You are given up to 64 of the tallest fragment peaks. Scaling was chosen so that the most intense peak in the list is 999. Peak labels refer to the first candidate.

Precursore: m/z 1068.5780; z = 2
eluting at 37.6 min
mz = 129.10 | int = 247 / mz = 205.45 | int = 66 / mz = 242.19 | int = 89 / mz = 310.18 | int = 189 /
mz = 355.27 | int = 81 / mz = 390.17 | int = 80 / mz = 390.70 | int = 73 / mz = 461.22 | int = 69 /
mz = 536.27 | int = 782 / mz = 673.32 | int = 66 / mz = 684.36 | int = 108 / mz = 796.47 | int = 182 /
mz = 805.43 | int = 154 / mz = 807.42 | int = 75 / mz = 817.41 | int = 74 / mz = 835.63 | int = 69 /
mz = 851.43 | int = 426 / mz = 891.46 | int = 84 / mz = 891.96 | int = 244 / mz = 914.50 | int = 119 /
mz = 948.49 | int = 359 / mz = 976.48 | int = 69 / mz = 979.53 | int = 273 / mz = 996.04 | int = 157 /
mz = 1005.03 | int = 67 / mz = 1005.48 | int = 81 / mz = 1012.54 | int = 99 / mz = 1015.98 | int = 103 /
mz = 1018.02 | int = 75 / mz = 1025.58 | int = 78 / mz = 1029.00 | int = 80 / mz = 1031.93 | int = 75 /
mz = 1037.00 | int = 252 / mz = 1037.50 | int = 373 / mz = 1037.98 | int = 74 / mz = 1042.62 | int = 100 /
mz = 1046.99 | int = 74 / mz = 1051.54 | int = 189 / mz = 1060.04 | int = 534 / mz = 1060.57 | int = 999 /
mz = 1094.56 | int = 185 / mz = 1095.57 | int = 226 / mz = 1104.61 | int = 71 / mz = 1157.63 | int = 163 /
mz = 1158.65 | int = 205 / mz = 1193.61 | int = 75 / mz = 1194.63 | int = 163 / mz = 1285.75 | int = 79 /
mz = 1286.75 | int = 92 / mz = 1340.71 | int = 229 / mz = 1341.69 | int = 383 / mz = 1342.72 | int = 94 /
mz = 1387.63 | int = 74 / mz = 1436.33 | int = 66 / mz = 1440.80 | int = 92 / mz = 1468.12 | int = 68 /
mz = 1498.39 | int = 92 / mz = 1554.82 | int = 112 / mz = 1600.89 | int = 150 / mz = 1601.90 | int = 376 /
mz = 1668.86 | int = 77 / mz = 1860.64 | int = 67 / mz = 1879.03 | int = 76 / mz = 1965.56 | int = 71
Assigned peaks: 310.18 (y2) | 536.27 (y4) | 851.43 (y7) | 979.53 (y8) | 1094.56 (y9) | 1193.61 (y10) | 1340.71 (y11) | 891.46 (y15^2) | 242.19 (b2) | 355.27 (b3) | 796.47 (b7) | 1042.62 (b9) | 1157.63 (b10) | 1285.75 (b11) | 1600.89 (b14) | 129.10 (y1-18) | 1025.58 (b9-17) | 390.17 (int(PEY)) | 1286.75 (b11+i)
ID: LKINNNVFVDKPAFPEYK
P(correct): 99%
Calculated monoisotopic mass: 2135.1415 Da; Measured neutral mass: 2135.141 Da; Residues whose order the peaks leave open: L1-K2, N4-V7, P12-F14, P15-E16, Y17-K18

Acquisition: Sample details: run type: standard. Fragmentation method: HCD. These are synthetic peptides, not a digest.